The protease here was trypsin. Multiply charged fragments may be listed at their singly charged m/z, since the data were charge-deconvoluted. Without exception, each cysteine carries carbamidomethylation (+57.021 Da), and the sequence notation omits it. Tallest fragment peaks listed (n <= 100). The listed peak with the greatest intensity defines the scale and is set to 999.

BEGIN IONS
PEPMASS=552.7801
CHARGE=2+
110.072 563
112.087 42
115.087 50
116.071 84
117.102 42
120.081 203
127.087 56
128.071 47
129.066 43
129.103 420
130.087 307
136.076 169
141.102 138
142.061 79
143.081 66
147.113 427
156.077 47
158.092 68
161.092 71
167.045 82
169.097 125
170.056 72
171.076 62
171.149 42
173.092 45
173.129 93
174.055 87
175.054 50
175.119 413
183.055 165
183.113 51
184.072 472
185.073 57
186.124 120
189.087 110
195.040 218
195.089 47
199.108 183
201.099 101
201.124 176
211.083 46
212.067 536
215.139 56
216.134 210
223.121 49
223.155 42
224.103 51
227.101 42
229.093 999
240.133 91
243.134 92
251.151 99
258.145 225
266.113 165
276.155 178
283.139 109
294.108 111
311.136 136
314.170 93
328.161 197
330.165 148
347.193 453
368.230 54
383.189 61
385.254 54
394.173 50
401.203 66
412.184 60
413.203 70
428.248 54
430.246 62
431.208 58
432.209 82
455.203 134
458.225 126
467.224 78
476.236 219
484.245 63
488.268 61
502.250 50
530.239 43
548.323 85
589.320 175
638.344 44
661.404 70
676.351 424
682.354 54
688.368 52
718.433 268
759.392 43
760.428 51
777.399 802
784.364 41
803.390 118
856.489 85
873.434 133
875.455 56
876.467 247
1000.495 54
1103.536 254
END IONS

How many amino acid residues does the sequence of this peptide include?
Its length is 10 residues.

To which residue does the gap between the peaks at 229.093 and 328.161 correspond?
The match is valine (V): gap 99.068, residue mass 99.068.

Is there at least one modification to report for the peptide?
No modification to report.

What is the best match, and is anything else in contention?
NNVTSLEAEK
Confidence in the match: 0.99

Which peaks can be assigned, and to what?
129.103: y1-H2O
130.087: y1-NH3
147.113: y1
161.092: int TS-CO
171.076: int TS-H2O
173.129: int VT-CO
183.113: int VT-H2O
189.087: int TS
201.099: a2
201.124: int VT
211.083: b2-H2O
212.067: b2-NH3
215.139: int LE-CO
229.093: b2
243.134: int LE
258.145: y2-H2O
276.155: y2
311.136: b3-NH3
314.170: int LEA
328.161: b3
330.165: y3-NH3
347.193: y3
401.203: int SLEA
412.184: b4-NH3
458.225: y4-H2O
476.236: y4
589.320: y5
676.351: y6
759.392: y7-H2O
777.399: y7
876.467: y8

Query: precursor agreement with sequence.
Against the calculated m/z of 552.7802, the error is -0.2 ppm.

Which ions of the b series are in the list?
b2 and b3.

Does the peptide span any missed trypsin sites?
Missed cleavages: none.

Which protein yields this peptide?
Golgin subfamily A member 4 (LOC118262310, A0A9R0EEZ8, Spodoptera frugiperda), residues 471 to 480 (other genes whose proteins hold it: 1).